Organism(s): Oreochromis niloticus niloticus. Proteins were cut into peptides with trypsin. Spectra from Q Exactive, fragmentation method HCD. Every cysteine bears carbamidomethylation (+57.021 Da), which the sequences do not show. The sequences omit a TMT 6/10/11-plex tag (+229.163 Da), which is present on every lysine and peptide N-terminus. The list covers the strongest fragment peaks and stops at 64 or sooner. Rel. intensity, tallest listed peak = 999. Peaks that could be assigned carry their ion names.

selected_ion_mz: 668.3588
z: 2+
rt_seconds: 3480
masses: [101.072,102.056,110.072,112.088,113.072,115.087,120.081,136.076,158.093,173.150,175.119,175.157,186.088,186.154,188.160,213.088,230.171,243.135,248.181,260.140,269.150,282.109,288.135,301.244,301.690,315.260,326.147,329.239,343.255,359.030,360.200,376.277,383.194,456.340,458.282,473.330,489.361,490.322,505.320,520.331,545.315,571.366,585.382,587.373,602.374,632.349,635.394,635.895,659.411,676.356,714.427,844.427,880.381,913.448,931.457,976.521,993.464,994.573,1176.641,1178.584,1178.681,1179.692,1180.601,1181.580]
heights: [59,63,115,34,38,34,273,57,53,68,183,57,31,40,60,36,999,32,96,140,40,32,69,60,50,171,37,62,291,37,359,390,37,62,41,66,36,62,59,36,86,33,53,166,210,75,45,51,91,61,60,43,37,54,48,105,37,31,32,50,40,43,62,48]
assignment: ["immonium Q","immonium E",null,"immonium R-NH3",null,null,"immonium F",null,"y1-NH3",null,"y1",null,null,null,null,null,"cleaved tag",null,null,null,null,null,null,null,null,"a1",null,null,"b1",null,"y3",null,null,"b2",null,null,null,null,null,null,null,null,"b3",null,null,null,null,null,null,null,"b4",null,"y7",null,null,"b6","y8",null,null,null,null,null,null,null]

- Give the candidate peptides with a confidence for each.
  LIEEFDGQR - 0.99

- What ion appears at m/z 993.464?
  m/z 993.464 is due to y8, that is, the last 8 residues (IEEFDGQR), charge 1+.